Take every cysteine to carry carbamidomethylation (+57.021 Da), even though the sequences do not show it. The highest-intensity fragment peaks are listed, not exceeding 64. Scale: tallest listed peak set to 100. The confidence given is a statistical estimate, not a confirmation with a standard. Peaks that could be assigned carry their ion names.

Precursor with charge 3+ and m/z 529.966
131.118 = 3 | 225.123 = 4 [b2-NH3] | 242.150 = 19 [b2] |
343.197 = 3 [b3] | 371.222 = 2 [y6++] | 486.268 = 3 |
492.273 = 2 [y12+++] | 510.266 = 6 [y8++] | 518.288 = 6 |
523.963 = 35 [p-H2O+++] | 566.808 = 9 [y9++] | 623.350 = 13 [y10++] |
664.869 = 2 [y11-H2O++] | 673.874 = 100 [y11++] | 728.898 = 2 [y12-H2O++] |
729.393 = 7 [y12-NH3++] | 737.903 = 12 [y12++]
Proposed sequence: IQTLIYDALERPR - 99%
Modifications: none
Elemental formula: C71H118N20O21
Theoretical neutral mass: 1586.8780 Da
Bond coverage: 6 of 12
Precursor neutral mass: 1586.876 Da
Order not shown by the fragments: Y6-D7, A8-R13

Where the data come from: Sample conditions: run type: standard. Ions fragmented via HCD. Source: synthetic peptides.